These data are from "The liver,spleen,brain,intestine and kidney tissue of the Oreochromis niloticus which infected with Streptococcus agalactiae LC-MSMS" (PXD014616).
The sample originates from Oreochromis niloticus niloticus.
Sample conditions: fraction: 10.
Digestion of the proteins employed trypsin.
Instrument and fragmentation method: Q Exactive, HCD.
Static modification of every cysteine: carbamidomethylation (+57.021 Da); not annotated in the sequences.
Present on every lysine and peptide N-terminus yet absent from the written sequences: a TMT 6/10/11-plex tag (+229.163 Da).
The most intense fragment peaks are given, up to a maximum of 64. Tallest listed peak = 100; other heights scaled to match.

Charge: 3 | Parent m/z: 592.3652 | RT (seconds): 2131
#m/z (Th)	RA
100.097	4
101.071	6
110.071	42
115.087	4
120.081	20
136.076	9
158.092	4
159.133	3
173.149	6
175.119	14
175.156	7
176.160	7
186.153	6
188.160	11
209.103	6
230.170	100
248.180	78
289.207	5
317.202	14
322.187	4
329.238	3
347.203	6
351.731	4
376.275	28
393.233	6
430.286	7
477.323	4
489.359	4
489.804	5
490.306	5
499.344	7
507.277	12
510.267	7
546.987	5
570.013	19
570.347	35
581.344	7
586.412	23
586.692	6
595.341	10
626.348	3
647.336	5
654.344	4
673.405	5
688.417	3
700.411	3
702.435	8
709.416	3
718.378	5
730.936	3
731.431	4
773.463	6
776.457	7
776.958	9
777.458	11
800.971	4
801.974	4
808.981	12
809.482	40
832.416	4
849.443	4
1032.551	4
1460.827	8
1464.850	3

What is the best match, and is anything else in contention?
SLCGANKPIK
Conf.: 99%

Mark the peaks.
230.170 is intact tag | 376.275 is y1 | 586.412 is y3 | 317.202 is b1 | 595.341 is b7(2+) | 430.286 is b2 | 586.692 is precursor-NH3(3+) | 289.207 is a1 | 647.336 is b4 | 718.378 is b5 | 673.405 is y8(2+) | 832.416 is b6 | 489.359 is y2 | 700.411 is b9(2+)

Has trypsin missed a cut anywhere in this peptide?
None present.

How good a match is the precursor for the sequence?
Computed m/z 592.3654, giving -0.3 ppm error.

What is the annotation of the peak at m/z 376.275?
At m/z 376.275 the ion is y1, which denotes the last residue (K), charge 1+.

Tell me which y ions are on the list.
y1, y2, y3 and y8.